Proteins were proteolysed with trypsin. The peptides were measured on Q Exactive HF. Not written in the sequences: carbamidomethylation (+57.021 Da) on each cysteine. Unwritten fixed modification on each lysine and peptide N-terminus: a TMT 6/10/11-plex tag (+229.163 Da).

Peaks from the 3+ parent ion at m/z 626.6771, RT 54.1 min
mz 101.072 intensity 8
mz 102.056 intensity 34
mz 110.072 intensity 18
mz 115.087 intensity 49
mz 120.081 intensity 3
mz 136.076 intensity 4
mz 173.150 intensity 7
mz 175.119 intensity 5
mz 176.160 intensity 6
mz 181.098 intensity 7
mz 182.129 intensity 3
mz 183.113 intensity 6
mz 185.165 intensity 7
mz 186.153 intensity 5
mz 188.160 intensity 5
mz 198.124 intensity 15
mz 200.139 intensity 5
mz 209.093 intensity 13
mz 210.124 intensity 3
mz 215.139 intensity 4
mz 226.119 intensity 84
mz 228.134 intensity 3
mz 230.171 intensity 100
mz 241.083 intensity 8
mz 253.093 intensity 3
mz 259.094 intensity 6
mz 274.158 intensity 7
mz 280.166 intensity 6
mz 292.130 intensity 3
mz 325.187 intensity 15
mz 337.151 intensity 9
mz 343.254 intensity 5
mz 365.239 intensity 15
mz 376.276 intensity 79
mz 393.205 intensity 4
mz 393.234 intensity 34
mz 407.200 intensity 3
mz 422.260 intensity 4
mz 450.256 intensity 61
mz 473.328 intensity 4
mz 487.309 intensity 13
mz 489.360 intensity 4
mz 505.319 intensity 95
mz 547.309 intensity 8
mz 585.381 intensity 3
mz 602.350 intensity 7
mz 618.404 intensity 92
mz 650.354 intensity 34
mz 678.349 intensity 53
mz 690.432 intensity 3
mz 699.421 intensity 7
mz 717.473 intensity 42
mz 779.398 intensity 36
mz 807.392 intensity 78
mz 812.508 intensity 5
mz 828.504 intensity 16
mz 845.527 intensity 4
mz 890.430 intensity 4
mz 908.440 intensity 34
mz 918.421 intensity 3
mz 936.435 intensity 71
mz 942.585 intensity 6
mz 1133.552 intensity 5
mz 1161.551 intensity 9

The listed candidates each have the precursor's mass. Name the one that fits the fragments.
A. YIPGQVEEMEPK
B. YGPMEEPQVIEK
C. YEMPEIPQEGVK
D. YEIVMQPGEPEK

Answer: B, YGPMEEPQVIEK. Matched b and y fragment ions: 3 for A, 13 for B, 2 for C and 3 for D.

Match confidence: 99%
Identified fragments:
y1 376.276
y2 505.319
y3 618.404
y4 717.473
y5 845.527
y6 942.585
b1 393.234
b2 450.256
b3 547.309
b4 678.349
b5 807.392
b6 936.435
b8 1161.551
y2-H2O 487.309
y5-NH3 828.504
b6-H2O 918.421
a1 365.239
a2 422.260
a4 650.354
a5 779.398
a6 908.440
a8 1133.552
PQ-CO internal 198.124
QV-CO internal 200.139
PQ internal 226.119
QV internal 228.134
EE-H2O internal 241.083
EE internal 259.094
PQV internal 325.187
Imm-Q 101.072
Imm-E 102.056
Imm-Y 136.076
intact tag 230.171